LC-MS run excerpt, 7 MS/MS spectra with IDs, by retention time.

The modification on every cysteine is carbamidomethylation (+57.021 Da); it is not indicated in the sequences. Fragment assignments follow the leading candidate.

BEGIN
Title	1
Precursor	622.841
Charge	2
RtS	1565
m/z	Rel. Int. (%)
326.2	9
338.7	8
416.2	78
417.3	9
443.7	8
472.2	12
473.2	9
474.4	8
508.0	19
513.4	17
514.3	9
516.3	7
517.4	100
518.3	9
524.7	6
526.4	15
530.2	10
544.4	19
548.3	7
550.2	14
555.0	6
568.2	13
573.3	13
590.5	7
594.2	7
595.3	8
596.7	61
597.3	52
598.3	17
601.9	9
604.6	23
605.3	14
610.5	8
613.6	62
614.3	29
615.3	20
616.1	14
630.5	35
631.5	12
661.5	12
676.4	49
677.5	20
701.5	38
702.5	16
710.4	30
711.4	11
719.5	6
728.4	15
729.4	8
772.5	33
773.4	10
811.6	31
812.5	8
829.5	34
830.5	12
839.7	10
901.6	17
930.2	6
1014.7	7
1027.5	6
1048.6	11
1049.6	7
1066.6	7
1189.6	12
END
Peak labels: 416.2 y4; 517.4 y5 +T; 630.5 y6 +I; 701.5 y7 +A; 772.5 y8 +A; 901.6 y9 +E; 1014.7 y10 +I; 508.0 y10^2; 544.4 b5; 728.4 b7 +AI; 829.5 b8 +T; 326.2 b3-H2O; 526.4 b5-H2O; 597.3 b6-H2O; 710.4 b7-H2O; 516.3 a5; 613.6 p-H2O^2; 417.3 y4 M+1; 518.3 y5 M+1; 598.3 b6-H2O M+1; 631.5 y6 M+1; 702.5 y7 M+1; 711.4 b7-H2O M+1; 729.4 b7 M+1; 773.4 y8 M+1; 830.5 b8 M+1
Peptide call: ETIEAAITPATK, high, 99%
Theoretical neutral mass: 1243.6660 Da
Intensity explained: 56%
Residues whose order the peaks leave open: E1-T2, P9-K12

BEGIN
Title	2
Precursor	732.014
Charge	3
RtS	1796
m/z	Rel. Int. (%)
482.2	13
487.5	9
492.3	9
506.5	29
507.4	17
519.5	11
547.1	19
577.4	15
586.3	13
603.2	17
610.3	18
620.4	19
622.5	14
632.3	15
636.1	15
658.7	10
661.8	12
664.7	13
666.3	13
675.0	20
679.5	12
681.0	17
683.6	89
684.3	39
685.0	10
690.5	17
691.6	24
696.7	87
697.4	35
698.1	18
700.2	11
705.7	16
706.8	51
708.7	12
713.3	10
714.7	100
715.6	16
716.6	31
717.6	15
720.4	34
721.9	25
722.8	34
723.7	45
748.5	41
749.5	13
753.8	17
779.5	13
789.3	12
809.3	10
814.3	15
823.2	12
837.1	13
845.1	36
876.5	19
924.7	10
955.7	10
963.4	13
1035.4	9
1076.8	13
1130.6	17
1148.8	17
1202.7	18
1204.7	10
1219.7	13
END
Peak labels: 506.5 y4; 620.4 y5 +N; 748.5 y6 +Q; 1035.4 b9; 1219.7 b11 +LA; 610.3 b11^2; 723.7 b13^2 +QV; 845.1 b15^2 +QN; 749.5 y6 M+1
Peptide call: IVEECMSGELAQVQNPYAR, fairly high, 90%
Theoretical neutral mass: 2193.0194 Da
Intensity explained: 16%
Residues whose order the peaks leave open: I1-E9, L10-A11, Q12-V13, P16-R19

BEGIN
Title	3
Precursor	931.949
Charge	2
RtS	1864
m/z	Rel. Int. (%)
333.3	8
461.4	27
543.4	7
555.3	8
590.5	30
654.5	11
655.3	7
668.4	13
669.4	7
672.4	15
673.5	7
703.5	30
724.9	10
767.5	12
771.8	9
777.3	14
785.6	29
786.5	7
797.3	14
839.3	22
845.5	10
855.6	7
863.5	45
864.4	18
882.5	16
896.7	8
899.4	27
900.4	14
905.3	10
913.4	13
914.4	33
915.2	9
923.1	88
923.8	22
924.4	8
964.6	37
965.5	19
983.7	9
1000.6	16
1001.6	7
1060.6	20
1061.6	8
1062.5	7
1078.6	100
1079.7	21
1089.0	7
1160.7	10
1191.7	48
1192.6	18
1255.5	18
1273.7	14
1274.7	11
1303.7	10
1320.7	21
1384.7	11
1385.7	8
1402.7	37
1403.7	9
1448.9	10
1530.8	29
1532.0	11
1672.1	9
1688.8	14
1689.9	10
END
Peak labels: 333.3 y3 +GTR; 461.4 y4 +Q; 590.5 y5 +E; 703.5 y6 +L; 863.5 y7 +C; 964.6 y8 +T; 1078.6 y9 +N; 1191.7 y10 +I; 1320.7 y11 +E; 1448.9 y12 +Q; 724.9 y12^2; 543.4 b5; 672.4 b6 +E; 785.6 b7 +I; 899.4 b8 +N; 1000.6 b9 +T; 1160.7 b10 +C; 1273.7 b11 +L; 1402.7 b12 +E; 1530.8 b13 +Q; 1688.8 b15 +GT; 845.5 y7-H2O; 1060.6 y9-H2O; 1303.7 y11-NH3; 654.5 b6-H2O; 767.5 b7-H2O; 1384.7 b12-H2O; 882.5 b8-NH3 or y15^2; 923.1 p-H2O^2; 673.5 b6 M+1; 786.5 b7 M+1; 864.4 y7 M+1; 900.4 b8 M+1; 965.5 y8 M+1; 1001.6 b9 M+1; 1079.7 y9 M+1; 1192.6 y10 M+1; 1274.7 b11 M+1; 1403.7 b12 M+1; 1689.9 b15 M+1
Peptide call: VSVEQEINTCLEQGTR, high, 99%
Theoretical neutral mass: 1861.8840 Da
Intensity explained: 76%
Residues whose order the peaks leave open: V1-E4, G14-T15

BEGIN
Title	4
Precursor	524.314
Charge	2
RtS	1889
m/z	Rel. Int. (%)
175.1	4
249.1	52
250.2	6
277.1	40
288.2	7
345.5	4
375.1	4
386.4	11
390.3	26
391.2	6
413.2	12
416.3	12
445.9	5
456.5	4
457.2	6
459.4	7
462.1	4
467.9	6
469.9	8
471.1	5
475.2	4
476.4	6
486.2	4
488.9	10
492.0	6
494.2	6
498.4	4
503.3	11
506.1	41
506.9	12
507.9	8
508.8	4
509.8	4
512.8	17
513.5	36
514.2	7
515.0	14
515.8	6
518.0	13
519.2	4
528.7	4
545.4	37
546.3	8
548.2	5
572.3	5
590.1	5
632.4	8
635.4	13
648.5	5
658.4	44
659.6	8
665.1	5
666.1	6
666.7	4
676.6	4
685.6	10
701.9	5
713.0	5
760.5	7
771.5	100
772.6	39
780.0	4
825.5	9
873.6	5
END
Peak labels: 175.1 y1 +R; 288.2 y2 +I; 416.3 y3 +Q; 545.4 y4 +E; 658.4 y5 +L; 771.5 y6 +L; 386.4 y6^2; 277.1 b2 +IY; 390.3 b3 +L; 503.3 b4 +L; 632.4 b5 +E; 760.5 b6 +Q; 873.6 b7 +I; 249.1 a2; 391.2 b3 M+1; 546.3 y4 M+1; 659.6 y5 M+1; 772.6 y6 M+1
Peptide call: IYLLEQIR, high, 99%
Theoretical neutral mass: 1046.6124 Da
Intensity explained: 54%
Residues whose order the peaks leave open: I1-Y2

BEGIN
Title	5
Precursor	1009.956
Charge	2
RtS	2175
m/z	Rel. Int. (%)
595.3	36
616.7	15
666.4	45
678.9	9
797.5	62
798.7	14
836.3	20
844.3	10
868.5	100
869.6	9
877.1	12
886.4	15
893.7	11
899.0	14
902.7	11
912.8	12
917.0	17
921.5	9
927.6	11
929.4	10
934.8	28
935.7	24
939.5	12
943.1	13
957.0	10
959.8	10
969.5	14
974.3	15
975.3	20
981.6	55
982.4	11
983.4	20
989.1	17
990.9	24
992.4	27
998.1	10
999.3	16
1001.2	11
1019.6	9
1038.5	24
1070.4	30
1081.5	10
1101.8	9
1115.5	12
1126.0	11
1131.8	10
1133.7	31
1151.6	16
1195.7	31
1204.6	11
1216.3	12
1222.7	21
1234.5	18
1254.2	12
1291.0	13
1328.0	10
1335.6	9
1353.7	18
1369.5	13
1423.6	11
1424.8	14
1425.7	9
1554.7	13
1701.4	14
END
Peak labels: 595.3 y5; 666.4 y6 +A; 797.5 y7 +M; 868.5 y8 +A; 981.6 y9 +I; 1195.7 y11 +DV; 1423.6 y13 +DL; 939.5 b8; 1038.5 b9 +V; 1151.6 b10 +I; 1222.7 b11 +A; 1353.7 b12 +M; 1424.8 b13 +A; 921.5 b8-H2O; 1133.7 b10-H2O; 1204.6 b11-H2O; 1335.6 b12-H2O; 1001.2 p-H2O^2; 798.7 y7 M+1; 869.6 y8 M+1; 982.4 y9 M+1; 1425.7 b13 M+1
Peptide call: SYTDEDLDVIAMAEFGSR, fairly high, 90%
Theoretical neutral mass: 2017.8939 Da
Intensity explained: 48%
Residues whose order the peaks leave open: S1-E5, D6-L7, E14-R18

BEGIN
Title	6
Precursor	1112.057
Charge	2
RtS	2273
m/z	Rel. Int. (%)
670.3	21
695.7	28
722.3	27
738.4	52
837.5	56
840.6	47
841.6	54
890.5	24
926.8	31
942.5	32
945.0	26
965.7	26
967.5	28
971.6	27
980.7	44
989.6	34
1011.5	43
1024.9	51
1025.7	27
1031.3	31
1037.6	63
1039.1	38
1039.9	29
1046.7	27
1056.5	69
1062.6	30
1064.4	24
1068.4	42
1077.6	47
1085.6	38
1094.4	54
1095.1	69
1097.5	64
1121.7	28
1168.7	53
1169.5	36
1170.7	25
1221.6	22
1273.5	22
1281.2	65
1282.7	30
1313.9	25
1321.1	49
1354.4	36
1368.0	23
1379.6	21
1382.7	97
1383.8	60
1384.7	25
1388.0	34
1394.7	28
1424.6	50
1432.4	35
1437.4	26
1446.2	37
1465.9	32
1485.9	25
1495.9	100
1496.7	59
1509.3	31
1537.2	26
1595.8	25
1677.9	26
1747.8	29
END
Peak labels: 738.4 y6; 837.5 y7 +V; 1168.7 y10 +TTE; 1382.7 y12 +TL; 1495.9 y13 +I; 890.5 y16^2 +NAV; 841.6 b8; 942.5 b9 +T; 1485.9 b14; 1747.8 b16 +DM(+15.99); 1169.5 y10 M+1; 1383.8 y12 M+1; 1496.7 y13 M+1
Peptide call: SNLENAVITLTTEVDM(+15.99)TEVK, high, 99%
Theoretical neutral mass: 2222.0988 Da
Intensity explained: 27%
Residues whose order the peaks leave open: S1-E4, N5-V7, T11-E13, D15-M16, T17-K20

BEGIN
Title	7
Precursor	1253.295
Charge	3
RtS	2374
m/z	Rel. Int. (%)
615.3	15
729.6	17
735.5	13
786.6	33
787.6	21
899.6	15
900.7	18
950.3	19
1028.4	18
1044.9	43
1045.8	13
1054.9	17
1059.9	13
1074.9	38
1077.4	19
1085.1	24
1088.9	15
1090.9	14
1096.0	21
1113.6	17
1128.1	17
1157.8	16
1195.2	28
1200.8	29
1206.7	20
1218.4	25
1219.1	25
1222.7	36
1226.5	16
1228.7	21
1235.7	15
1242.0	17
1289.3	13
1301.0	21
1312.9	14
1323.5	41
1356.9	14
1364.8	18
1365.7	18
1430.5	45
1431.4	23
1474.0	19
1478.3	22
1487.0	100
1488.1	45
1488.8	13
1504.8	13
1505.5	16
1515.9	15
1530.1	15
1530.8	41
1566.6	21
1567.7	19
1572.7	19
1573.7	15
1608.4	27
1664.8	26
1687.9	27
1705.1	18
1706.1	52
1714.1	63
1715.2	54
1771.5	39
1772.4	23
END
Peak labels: 615.3 y6; 729.6 y7 +N; 786.6 y8 +G; 899.6 y9 +I; 1504.8 y14; 1044.9 y20^2; 1323.5 y25^2; 1113.6 b11; 1226.5 b12 +L; 735.5 b14^2 +KD; 1364.8 b26^2; 1430.5 b27^2 +M; 1487.0 b28^2 +I; 1572.7 b30^2 +GN; 1664.8 b32^2 +AL; 1714.1 b33^2 +V; 1228.7 y12-H2O; 1687.9 y16-NH3; 1705.1 b33-H2O^2 or y16; 787.6 y8 M+1
Peptide call: KAADTPDGLEDLKDSLAALEISEESEMIGNALVNAK, fairly high, 90%
Theoretical neutral mass: 3756.8615 Da
Intensity explained: 37%
Residues whose order the peaks leave open: K1-D11, K13-D14, S15-L16, A17-S22, E23-E26, A31-L32, N34-K36

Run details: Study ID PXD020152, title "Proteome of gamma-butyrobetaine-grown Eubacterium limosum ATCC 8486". Species: Eubacterium limosum. Cells lysed (RIPA, urea/thiourea), TCA precipitated, reduced, alkylated, trypsin digested; online 2D LC (high-pH C18 in 8 fractions, then low-pH C18) on Orbitrap Fusion, data-dependent MS/MS. Recorded for this sample: strain: ATCC 8486; genome: CP019962.1; material: cells; treatment: gamma-butyrobetaine as growth substrate; dose: 50 mM; medium: defined anaerobic low salt medium. The proteins were cleaved with trypsin. Acquisition was done on Orbitrap Fusion. Low-resolution MS/MS; allow 0.5 m/z on fragment masses.